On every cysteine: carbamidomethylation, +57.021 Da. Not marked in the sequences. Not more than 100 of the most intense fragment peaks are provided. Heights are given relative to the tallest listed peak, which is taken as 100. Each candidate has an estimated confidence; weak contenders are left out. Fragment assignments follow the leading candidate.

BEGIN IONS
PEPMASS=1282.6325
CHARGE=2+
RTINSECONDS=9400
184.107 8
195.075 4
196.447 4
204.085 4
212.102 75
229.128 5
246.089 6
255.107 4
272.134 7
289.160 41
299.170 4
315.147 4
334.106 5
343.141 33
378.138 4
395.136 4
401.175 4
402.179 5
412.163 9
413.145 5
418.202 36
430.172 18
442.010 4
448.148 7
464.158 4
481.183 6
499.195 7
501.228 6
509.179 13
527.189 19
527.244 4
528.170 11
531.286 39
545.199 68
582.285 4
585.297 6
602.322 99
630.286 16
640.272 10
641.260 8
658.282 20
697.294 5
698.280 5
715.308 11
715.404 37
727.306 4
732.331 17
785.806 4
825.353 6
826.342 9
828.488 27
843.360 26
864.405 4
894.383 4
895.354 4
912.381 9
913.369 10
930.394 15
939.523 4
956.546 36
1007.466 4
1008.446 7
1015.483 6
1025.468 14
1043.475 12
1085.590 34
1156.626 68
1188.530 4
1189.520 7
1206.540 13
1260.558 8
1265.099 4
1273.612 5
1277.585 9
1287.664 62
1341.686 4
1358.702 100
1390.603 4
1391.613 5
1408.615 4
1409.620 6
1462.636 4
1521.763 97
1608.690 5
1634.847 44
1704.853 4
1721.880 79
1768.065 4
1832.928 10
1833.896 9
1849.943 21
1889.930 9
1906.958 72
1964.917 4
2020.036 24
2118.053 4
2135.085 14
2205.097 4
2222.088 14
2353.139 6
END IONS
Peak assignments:
289.16,y2 +NR
418.20,y3 +E
531.29,y4 +L
602.32,y5 +A
715.40,y6 +I
828.49,y7 +L
956.55,y8 +Q
1085.59,y9 +E
1156.63,y10 +A
1287.66,y11 +M
1358.70,y12 +A
1521.76,y13 +Y
1634.85,y14 +L
1721.88,y15 +S
1849.94,y16 +Q
1906.96,y17 +G
2020.04,y18 +L
2135.09,y19 +D
2222.09,y20 +S
2353.14,y21 +M
212.10,b2 +PN
343.14,b3 +M
430.17,b4 +S
545.20,b5 +D
658.28,b6 +L
715.31,b7 +G
843.36,b8 +Q
930.39,b9 +S
1043.48,b10 +L
1206.54,b11 +Y
1277.59,b12 +A
1408.62,b13 +M
1608.69,b15 +AE
272.13,y2-NH3
401.18,y3-NH3
585.30,y5-NH3
939.52,y8-NH3
1341.69,y12-NH3
1704.85,y15-NH3
1889.93,y17-NH3
2118.05,y19-NH3
195.08,b2-NH3
412.16,b4-H2O
413.15,b4-NH3
527.19,b5-H2O
528.17,b5-NH3
640.27,b6-H2O
641.26,b6-NH3
697.29,b7-H2O
698.28,b7-NH3
825.35,b8-H2O
826.34,b8-NH3
912.38,b9-H2O
913.37,b9-NH3
1025.47,b10-H2O
1188.53,b11-H2O
1189.52,b11-NH3
1260.56,b12-NH3
1390.60,b13-H2O
1462.64,b14-NH3
184.11,a2
315.15,a3
402.18,a4
630.29,a6
1015.48,a10
1273.61,parent-H2O++
246.09,internal NM
299.17,internal LGQ
334.11,internal MSD
448.15,internal NMSD
1391.61,b13-H2O 13C
1409.62,b13 13C
Best match: PNMSDLGQSLYAMAEQLIALENR, probability 0.98
Modified residues: none
Elemental formula: C109H178N30O37S2
Theoretical neutral mass: 2563.2411 Da
Precursor mass error: +3.7 ppm
Matched intensity: 91%
Neutral mass: 2563.250 Da
Residues the ladder does not order: P1-N2, N22-R23

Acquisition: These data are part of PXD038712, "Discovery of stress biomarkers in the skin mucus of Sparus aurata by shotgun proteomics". This one is from Sparus aurata. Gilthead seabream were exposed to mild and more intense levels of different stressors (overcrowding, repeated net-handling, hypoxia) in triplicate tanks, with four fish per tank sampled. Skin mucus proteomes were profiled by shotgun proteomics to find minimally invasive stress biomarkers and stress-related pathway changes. The sample: material: skin mucus; treatment: hypoxia. Digestion enzyme: trypsin. Measured on Q Exactive.